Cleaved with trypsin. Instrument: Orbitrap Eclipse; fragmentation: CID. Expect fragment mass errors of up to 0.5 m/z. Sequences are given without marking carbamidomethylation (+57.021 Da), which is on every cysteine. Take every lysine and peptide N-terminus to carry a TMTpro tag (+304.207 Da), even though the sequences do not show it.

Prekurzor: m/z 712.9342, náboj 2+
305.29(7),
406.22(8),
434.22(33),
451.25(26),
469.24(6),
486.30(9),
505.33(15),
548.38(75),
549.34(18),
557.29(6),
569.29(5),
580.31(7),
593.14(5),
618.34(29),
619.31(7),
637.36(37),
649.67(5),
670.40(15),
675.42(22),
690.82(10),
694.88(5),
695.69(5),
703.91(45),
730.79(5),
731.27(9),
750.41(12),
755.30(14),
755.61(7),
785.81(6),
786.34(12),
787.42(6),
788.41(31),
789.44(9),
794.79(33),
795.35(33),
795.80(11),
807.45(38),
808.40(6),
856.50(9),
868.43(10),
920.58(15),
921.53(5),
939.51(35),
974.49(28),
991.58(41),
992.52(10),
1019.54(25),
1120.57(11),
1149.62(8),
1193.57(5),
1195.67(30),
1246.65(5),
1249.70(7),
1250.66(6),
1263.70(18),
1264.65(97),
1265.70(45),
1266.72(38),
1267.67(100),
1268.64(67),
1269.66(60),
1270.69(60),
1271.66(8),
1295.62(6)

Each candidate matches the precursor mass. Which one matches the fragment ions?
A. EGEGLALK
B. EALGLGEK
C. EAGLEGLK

B, i.e. EALGLGEK. b and y ions matched to peaks: 4 for A, 13 for B and 8 for C.

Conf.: almost certain
Labelled peaks: 451.25 [y1] | 580.31 [y2] | 637.36 [y3] | 750.41 [y4] | 807.45 [y5] | 920.58 [y6] | 991.58 [y7] | 434.22 [b1] | 505.33 [b2] | 618.34 [b3] | 675.42 [b4] | 788.41 [b5] | 974.49 [b7] | 406.22 [a1] | 703.91 [p-H2O^2] | 808.40 [y5 13C] | 921.53 [y6 13C] | 992.52 [y7 13C]